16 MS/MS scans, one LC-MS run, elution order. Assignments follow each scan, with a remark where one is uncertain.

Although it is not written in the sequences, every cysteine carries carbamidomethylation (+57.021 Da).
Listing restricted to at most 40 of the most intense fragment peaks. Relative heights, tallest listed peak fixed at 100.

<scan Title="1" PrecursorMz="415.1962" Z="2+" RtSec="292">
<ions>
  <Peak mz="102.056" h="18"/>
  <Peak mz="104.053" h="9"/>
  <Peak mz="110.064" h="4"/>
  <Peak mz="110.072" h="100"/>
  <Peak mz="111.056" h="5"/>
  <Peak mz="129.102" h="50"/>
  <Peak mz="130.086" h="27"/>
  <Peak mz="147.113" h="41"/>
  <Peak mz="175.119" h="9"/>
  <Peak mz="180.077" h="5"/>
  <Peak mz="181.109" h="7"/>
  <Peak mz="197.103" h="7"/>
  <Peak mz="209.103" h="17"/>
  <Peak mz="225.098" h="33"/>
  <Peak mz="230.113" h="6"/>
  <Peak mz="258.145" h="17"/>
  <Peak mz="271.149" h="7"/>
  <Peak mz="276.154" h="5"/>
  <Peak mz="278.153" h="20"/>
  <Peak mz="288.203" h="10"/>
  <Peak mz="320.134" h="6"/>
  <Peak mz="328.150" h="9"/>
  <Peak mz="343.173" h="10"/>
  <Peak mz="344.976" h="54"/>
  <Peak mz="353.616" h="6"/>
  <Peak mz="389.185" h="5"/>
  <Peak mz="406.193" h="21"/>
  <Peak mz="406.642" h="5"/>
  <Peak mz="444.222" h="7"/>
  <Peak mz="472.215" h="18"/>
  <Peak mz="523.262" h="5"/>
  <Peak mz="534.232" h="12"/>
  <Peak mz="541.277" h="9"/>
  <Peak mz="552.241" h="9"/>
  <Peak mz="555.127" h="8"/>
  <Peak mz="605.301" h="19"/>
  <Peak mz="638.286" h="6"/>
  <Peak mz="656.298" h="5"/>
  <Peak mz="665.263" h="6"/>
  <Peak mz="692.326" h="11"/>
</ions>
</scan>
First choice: HSPTEMK - favoured, 75%; something unlisted - outside chance, 25%
Observed mass: 828.378 Da
Peak annotations:
102.06 → immonium E
104.05 → immonium M
110.07 → immonium H
129.10 → y1-H2O
130.09 → y1-NH3
147.11 → y1
197.10 → a2
225.10 → b2
278.15 → y2
328.15 → internal-PTE
389.19 → y3-H2O
406.19 → p-H2O++
534.23 → b5-H2O
552.24 → b5
605.30 → y5
692.33 → y6

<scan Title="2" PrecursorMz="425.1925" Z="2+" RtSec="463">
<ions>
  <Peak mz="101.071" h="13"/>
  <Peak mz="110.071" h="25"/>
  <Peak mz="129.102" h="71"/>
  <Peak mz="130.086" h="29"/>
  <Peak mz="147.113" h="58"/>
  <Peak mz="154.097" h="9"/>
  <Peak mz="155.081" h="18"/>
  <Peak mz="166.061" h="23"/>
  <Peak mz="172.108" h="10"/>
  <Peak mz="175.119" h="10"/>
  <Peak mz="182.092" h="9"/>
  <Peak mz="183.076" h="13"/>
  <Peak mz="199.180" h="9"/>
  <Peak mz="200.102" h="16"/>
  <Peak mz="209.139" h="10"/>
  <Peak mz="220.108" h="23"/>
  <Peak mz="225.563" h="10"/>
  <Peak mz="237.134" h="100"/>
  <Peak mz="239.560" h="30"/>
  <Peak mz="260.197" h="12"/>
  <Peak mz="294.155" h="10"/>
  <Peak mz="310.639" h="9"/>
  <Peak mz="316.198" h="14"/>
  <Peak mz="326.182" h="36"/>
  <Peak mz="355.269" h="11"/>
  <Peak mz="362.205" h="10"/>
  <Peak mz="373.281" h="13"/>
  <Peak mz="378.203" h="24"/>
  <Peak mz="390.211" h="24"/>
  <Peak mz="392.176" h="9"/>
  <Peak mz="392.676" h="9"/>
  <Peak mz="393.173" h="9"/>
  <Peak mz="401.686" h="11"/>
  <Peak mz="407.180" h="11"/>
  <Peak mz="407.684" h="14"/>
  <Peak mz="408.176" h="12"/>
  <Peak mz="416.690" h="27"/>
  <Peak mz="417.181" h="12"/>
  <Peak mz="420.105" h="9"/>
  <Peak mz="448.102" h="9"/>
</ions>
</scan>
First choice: unidentified
Observed mass: 848.370 Da

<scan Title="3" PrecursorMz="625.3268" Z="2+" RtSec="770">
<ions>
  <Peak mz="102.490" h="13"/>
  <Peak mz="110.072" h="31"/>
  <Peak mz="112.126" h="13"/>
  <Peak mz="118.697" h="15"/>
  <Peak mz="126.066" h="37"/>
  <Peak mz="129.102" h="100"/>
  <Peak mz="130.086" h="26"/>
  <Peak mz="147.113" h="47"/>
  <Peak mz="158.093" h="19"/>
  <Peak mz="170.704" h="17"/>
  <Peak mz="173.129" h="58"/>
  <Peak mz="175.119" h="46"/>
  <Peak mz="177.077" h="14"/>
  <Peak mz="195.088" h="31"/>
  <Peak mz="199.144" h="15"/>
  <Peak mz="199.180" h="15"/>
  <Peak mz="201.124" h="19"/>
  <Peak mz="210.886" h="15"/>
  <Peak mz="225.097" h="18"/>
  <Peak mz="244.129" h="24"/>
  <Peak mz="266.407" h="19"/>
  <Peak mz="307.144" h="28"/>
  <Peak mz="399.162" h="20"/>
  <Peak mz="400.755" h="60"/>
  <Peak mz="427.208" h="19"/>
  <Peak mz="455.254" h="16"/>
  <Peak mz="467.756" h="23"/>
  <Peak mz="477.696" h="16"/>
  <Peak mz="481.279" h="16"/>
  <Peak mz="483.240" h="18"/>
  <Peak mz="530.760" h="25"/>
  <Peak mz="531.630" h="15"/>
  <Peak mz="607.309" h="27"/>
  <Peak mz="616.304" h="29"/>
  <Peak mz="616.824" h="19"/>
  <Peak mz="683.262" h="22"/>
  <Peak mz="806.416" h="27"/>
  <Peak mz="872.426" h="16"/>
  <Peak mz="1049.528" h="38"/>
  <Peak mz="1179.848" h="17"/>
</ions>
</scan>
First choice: SIDKKEELCK - probable, 90%
Modified residues: only the fixed ones; Elemental formula: C52H92N14O19S; Explained intensity: 35%; Observed mass: 1248.639 Da
Peak annotations:
129.10 → y1-H2O
130.09 → y1-NH3
147.11 → y1
173.13 → a2
201.12 → b2
307.14 → y2
467.76 → y7++
806.42 → y6
1049.53 → y8

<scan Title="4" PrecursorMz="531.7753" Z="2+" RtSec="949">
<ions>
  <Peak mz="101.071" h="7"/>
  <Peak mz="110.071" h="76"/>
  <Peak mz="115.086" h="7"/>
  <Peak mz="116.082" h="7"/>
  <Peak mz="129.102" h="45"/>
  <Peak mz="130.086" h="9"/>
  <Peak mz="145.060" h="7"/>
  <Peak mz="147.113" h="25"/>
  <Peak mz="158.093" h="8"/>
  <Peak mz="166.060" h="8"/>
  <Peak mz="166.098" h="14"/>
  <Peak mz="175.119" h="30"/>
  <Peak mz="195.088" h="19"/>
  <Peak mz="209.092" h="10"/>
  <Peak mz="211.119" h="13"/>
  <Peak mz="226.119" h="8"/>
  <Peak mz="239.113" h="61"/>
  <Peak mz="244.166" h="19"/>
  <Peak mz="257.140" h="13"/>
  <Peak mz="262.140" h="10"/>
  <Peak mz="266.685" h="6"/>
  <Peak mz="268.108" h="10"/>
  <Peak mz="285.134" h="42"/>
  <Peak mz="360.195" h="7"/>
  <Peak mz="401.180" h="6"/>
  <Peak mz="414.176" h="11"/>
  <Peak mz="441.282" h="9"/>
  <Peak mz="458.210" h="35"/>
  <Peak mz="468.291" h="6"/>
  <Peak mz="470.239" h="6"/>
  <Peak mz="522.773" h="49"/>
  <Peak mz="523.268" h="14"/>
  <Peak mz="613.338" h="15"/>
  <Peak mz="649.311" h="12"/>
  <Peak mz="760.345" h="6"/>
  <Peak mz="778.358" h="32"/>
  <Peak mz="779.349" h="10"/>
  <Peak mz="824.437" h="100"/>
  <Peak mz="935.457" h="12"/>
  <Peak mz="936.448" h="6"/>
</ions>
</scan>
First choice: HTPNPINNR - uncertain, 45%; something unlisted - uncertain, 55%
Observed mass: 1061.536 Da
Peak annotations:
110.07 → immonium H
158.09 → y1-NH3
175.12 → y1
211.12 → a2
239.11 → b2
522.77 → p-H2O++
523.27 → p-NH3++
613.34 → y5
824.44 → y7

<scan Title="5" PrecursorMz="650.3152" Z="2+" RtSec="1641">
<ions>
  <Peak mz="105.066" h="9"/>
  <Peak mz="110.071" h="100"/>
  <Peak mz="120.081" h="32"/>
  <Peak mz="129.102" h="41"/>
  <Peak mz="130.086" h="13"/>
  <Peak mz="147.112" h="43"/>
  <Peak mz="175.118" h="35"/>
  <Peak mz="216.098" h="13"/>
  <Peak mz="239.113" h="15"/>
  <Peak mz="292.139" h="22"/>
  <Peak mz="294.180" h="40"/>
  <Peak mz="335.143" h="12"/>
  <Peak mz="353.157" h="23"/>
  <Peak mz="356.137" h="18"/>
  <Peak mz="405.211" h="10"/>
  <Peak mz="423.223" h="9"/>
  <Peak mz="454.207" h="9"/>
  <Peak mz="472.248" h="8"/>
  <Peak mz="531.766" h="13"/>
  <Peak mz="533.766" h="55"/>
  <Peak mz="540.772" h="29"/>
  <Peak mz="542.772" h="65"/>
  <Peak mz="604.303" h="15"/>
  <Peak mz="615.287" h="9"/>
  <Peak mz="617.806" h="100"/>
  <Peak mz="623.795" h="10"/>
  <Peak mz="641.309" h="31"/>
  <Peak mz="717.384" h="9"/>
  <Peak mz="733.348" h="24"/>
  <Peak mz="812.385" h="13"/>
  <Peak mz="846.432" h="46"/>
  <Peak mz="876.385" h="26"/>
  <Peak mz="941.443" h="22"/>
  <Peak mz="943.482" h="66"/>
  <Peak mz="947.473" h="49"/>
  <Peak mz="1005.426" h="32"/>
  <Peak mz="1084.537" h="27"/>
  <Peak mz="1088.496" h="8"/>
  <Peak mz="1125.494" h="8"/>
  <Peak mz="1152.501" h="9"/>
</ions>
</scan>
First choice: SQHTLENSIDR - probable, 90%
Modified residues: none; Elemental formula: C52H86N18O21; Explained intensity: 47%; Source protein: Biogenesis of lysosome-related organelles complex 1 subunit 7 (Mp_4g09530, A0AAF6B848); Observed mass: 1298.616 Da
Peak annotations:
110.07 → immonium H
175.12 → y1
216.10 → b2
239.11 → internal-HT
335.14 → b3-H2O
353.16 → b3
454.21 → b4
472.25 → y4-H2O
533.77 → y9-H2O++
542.77 → y9++
604.30 → y5
641.31 → p-H2O++
733.35 → y6
846.43 → y7
947.47 → y8
1084.54 → y9

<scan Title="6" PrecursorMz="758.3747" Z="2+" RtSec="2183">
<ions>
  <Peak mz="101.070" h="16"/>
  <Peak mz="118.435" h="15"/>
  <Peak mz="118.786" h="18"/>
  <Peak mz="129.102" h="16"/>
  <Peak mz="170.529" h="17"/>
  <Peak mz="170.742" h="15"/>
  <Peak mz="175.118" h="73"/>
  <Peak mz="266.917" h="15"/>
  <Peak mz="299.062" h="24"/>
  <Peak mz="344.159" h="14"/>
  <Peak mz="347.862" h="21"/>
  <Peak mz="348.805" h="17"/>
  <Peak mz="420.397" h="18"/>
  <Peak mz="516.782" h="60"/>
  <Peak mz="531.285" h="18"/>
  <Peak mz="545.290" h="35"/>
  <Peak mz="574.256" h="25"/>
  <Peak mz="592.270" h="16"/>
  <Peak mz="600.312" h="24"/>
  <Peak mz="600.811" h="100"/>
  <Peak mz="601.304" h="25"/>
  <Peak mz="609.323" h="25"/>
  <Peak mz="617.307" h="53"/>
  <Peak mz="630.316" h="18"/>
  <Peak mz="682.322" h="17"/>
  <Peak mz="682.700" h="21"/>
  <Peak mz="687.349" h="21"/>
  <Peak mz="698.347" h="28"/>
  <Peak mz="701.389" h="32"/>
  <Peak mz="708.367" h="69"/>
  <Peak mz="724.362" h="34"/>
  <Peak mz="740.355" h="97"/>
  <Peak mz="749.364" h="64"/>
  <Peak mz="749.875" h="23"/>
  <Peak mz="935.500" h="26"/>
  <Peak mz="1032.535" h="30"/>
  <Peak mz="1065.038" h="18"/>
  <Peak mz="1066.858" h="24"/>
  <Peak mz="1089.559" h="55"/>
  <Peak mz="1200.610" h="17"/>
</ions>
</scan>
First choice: unassigned
Observed mass: 1514.735 Da

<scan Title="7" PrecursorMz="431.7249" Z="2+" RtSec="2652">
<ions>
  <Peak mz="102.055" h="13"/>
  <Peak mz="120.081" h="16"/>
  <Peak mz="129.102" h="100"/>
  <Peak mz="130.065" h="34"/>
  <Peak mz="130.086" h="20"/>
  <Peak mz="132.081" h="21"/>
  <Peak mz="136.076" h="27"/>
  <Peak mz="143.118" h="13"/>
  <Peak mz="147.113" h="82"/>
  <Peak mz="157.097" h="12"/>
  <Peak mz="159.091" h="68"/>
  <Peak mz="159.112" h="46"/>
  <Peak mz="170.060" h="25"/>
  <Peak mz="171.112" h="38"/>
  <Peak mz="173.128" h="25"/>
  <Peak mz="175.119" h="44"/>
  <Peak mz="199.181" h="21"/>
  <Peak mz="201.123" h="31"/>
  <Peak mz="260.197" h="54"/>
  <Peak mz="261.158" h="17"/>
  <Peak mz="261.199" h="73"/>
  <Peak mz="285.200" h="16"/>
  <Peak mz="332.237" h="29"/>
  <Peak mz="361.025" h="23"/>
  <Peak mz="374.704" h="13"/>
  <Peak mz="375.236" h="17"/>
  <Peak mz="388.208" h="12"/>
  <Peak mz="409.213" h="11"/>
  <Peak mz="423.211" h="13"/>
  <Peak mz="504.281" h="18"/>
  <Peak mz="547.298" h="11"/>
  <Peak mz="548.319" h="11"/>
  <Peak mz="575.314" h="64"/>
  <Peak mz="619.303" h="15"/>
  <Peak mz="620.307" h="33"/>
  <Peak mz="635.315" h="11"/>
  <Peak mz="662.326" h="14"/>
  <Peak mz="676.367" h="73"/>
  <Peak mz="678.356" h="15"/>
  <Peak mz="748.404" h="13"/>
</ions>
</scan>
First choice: WTAESLR - probable, 95%
Modified residues: none; Elemental formula: C38H59N11O12; Explained intensity: 26%; Observed mass: 861.435 Da
Peak annotations:
102.06 → immonium E
159.09 → immonium W
175.12 → y1
375.24 → y3
423.21 → p-NH3++
504.28 → y4
575.31 → y5
676.37 → y6

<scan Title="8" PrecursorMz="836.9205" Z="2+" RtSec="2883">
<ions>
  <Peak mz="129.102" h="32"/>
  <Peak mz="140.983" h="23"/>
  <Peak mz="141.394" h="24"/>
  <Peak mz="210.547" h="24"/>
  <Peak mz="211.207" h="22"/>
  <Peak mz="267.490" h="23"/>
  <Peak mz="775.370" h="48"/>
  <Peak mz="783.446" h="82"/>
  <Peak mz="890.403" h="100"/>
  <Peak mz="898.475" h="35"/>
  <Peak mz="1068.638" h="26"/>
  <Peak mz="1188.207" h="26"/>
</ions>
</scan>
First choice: unidentified
Observed mass: 1671.826 Da

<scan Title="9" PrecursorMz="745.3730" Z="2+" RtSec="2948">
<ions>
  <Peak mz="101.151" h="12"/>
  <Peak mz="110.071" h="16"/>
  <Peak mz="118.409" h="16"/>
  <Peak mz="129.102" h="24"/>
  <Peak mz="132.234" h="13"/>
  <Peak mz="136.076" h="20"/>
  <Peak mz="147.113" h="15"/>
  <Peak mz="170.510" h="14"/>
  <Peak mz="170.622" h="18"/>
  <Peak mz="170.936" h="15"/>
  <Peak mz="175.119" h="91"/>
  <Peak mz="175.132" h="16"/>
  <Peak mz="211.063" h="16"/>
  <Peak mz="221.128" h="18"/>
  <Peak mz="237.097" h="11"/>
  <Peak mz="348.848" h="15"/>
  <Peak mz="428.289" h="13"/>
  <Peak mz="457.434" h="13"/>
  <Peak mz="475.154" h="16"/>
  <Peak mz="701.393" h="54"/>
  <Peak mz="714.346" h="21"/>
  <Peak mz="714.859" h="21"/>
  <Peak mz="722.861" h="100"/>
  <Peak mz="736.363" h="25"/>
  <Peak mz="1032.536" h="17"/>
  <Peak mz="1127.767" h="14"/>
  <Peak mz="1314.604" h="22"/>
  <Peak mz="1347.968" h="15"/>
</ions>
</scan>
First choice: none found
Observed mass: 1488.731 Da

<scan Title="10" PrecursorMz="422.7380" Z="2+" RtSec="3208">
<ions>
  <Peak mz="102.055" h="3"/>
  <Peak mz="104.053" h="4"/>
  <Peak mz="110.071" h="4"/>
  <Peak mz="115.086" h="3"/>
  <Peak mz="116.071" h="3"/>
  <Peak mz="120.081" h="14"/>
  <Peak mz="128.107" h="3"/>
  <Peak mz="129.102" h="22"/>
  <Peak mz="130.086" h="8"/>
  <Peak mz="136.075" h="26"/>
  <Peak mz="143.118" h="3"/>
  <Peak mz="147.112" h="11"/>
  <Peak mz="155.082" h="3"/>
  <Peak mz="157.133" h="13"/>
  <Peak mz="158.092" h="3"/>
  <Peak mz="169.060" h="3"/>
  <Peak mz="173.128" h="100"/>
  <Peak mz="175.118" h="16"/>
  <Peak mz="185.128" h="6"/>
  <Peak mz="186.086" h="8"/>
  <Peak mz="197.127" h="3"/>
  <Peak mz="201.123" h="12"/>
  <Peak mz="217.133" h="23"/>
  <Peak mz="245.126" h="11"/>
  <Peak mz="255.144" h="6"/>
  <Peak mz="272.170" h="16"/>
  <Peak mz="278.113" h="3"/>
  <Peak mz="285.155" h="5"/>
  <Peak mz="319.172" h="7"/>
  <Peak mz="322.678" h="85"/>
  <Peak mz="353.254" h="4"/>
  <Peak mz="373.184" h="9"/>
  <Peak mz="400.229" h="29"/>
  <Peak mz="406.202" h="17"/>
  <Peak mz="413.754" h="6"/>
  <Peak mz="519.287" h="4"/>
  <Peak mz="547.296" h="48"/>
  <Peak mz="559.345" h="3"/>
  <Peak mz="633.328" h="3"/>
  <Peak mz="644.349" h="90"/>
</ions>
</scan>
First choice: SLPFQPR - probable, 90%
Modified residues: none; Elemental formula: C39H61N11O10; Explained intensity: 72%; Source protein: Mitogen-activated protein kinase (AXG93_1433s1200, A0A176WA90); Observed mass: 843.461 Da
Peak annotations:
120.08 → immonium F
158.09 → y1-NH3
173.13 → a2
175.12 → y1
201.12 → b2
217.13 → internal-PF-CO
245.13 → internal-PF
255.14 → y2-NH3
272.17 → y2
322.68 → y5++
373.18 → internal-PFQ
400.23 → y3
547.30 → y4
644.35 → y5

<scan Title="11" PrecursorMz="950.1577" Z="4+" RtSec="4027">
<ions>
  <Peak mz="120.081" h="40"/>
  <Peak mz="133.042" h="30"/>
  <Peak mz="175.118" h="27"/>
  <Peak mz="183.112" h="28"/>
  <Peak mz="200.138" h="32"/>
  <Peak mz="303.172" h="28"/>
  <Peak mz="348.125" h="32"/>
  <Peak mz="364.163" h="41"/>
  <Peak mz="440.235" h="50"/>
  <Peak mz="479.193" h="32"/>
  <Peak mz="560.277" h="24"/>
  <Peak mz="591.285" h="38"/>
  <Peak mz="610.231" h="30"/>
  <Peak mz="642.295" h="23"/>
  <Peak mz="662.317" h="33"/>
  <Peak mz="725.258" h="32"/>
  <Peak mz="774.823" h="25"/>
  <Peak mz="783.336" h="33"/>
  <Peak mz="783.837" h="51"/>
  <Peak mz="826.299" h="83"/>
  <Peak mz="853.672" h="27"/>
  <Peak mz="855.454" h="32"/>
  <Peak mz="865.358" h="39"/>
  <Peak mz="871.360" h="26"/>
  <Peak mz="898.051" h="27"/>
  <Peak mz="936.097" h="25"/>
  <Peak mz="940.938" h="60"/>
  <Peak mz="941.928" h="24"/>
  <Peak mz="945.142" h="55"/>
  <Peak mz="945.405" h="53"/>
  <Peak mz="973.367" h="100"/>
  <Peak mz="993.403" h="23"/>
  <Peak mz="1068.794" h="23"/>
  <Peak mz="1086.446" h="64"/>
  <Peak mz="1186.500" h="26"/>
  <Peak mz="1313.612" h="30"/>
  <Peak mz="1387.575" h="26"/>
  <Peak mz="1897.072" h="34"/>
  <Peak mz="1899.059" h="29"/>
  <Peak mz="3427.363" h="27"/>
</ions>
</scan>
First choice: not identified
Observed mass: 3796.602 Da

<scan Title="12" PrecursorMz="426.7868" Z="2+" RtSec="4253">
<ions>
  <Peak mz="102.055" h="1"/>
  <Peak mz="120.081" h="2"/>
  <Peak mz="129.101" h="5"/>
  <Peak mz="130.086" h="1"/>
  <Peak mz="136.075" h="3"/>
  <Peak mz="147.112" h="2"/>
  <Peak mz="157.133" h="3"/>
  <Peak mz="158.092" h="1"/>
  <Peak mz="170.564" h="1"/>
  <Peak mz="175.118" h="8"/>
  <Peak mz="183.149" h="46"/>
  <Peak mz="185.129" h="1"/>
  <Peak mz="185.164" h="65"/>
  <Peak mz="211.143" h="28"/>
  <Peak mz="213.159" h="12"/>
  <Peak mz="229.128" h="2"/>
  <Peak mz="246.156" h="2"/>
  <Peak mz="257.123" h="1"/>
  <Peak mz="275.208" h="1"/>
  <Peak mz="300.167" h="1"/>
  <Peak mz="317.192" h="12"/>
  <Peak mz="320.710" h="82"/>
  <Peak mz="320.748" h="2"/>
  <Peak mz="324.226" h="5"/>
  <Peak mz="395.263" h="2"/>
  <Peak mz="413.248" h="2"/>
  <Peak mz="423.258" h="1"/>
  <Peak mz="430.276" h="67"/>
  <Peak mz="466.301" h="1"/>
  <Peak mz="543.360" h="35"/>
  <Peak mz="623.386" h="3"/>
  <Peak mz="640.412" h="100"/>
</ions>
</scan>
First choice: VIPLLAAR - secure, 98%
Modified residues: none; Elemental formula: C40H73N11O9; Explained intensity: 96%; Observed mass: 851.559 Da
Peak annotations:
157.13 → internal-LA-CO
158.09 → y1-NH3
175.12 → y1
183.15 → internal-IP-CO
185.13 → internal-LA
185.16 → a2
211.14 → internal-IP
213.16 → b2
229.13 → y2-NH3
246.16 → y2
300.17 → y3-NH3
317.19 → y3
320.71 → y6++
324.23 → internal-IPL
395.26 → internal-PLLA
413.25 → y4-NH3
430.28 → y4
466.30 → internal-PLLAA
543.36 → y5
623.39 → y6-NH3
640.41 → y6

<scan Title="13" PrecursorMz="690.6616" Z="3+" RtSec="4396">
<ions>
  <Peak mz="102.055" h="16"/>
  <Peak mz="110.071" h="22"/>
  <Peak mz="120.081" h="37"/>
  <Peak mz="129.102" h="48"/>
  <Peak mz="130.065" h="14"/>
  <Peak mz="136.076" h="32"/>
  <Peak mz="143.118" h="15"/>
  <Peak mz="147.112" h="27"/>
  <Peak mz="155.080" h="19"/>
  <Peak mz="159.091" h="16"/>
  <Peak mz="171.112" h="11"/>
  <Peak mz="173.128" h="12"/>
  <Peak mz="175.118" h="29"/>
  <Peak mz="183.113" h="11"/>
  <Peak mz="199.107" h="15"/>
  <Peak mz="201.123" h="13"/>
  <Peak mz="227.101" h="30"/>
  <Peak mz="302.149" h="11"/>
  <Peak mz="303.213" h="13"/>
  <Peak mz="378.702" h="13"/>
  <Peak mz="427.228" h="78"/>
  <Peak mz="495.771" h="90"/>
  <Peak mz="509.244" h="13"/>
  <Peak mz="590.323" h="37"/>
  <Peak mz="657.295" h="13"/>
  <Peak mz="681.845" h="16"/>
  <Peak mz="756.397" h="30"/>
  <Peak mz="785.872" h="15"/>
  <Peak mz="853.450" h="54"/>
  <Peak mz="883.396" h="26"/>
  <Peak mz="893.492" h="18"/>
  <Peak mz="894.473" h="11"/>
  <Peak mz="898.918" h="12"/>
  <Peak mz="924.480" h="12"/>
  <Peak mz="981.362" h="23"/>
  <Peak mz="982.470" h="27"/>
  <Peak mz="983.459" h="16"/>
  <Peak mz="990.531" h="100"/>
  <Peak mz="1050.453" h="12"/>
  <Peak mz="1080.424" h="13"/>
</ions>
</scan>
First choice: none found
Observed mass: 2068.963 Da

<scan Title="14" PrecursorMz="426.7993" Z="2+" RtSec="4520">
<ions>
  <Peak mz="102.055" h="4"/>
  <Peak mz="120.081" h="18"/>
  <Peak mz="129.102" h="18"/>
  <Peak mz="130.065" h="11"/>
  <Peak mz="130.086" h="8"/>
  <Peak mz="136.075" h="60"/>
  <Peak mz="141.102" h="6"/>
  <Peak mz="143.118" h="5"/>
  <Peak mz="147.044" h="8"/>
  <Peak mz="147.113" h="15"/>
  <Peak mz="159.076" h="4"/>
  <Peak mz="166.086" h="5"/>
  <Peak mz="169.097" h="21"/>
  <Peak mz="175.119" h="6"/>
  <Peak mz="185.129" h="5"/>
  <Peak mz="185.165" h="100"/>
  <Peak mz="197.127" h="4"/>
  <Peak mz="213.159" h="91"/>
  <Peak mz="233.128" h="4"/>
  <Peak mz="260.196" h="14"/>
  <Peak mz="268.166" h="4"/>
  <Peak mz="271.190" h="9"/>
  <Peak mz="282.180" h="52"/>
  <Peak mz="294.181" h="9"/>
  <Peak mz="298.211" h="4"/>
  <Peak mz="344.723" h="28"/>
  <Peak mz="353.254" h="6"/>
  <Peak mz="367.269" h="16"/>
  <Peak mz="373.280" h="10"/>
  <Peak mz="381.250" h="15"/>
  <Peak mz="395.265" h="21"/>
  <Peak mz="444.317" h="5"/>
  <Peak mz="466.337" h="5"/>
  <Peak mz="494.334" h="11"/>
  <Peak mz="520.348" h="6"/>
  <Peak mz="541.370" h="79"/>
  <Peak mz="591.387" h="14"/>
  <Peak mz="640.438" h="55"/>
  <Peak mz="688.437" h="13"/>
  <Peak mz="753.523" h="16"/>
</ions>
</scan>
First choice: VLVPALIK - secure, 99%
Modified residues: none; Elemental formula: C42H77N9O9; Explained intensity: 71%; Observed mass: 851.584 Da
Peak annotations:
129.10 → y1-H2O
130.09 → y1-NH3
141.10 → internal-PA-CO
147.11 → y1
169.10 → internal-PA
185.13 → internal-AL
185.17 → a2
197.13 → internal-VP
213.16 → b2
260.20 → y2
268.17 → internal-VPA
271.19 → y5++
282.18 → internal-PAL
298.21 → internal-ALI
373.28 → y3
381.25 → internal-LVPA
395.27 → internal-PALI
444.32 → y4
541.37 → y5
640.44 → y6
753.52 → y7

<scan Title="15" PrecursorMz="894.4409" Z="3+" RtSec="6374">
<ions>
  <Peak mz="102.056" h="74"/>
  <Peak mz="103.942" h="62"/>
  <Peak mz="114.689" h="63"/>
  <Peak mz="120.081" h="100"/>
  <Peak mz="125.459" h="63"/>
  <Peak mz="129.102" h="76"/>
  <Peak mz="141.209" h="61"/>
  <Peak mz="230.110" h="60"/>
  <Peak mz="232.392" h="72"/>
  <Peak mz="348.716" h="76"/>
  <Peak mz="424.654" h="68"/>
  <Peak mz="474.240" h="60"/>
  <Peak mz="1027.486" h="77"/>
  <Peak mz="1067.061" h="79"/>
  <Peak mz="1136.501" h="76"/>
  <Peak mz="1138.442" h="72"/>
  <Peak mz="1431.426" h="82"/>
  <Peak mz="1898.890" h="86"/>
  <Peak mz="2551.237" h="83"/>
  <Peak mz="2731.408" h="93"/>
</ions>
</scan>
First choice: no peptide assigned
Observed mass: 2680.301 Da

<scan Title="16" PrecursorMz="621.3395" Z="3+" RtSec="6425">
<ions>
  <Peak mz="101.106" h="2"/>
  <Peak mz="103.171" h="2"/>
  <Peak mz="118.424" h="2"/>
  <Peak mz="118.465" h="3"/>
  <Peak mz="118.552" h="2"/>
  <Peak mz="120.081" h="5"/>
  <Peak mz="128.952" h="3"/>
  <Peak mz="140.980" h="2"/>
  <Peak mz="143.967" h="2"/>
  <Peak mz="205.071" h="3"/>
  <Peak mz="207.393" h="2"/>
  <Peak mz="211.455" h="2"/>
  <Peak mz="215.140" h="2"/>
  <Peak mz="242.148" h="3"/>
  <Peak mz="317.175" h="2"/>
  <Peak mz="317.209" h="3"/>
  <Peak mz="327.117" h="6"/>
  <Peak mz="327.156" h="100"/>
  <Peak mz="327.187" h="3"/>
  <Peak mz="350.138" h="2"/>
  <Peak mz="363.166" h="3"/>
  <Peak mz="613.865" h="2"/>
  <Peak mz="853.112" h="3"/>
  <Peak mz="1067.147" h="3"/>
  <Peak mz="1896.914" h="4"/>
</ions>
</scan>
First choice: not identified
Observed mass: 1860.997 Da

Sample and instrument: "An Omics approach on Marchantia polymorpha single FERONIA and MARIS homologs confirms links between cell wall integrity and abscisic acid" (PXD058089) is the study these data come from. The sample material stems from Marchantia polymorpha. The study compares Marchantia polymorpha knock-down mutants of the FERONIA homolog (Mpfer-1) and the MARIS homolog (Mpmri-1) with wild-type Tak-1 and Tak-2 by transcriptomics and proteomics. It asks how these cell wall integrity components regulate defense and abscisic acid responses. The sample: run type: fraction series; material: thallus with rhizoids; pooled conditions: Tak-1, Tak-2, Mpfer-1, Mpmri-1; extract: strong cation exchange fractionation; fraction: SCX fraction 8. The digestion used trypsin. The mass spectrometer used was Q Exactive Plus, with HCD as the fragmentation method.